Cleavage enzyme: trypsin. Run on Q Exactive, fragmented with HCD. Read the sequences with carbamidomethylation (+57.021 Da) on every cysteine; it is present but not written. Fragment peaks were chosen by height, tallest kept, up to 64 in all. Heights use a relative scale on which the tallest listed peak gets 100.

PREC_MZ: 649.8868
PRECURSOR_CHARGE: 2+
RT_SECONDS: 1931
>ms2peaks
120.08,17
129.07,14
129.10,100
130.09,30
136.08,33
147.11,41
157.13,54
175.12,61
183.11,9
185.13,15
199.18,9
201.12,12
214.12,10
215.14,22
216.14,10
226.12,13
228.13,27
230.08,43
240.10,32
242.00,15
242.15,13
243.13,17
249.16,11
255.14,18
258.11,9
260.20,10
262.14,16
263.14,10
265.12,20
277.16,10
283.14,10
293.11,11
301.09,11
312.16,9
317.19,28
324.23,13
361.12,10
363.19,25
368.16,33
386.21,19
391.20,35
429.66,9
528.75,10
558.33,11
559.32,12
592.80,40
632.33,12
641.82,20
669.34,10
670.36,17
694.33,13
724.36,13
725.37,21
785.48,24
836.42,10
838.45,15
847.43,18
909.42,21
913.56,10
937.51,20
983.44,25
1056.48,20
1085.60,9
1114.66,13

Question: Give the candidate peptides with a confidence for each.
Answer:
1. ALGGSKPLLVTDK (confidence 99%)

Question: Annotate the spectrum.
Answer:
147.11 → y1
262.14 → y2
363.19 → y3
785.48 → y7
913.56 → y8
1114.66 → y11
185.13 → b2
242.15 → b3
386.21 → b5
129.10 → y1-H2O
130.09 → y1-NH3
157.13 → a2
228.13 → internal-LGG
324.23 → internal-PLL

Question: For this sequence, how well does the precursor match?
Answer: The error is -1.2 ppm relative to the theoretical m/z of 649.8876.

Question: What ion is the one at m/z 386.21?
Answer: The signal at m/z 386.21 corresponds to b5, namely the first 5 residues (ALGGS), charge 1+.

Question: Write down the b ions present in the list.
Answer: b2, b3 and b5.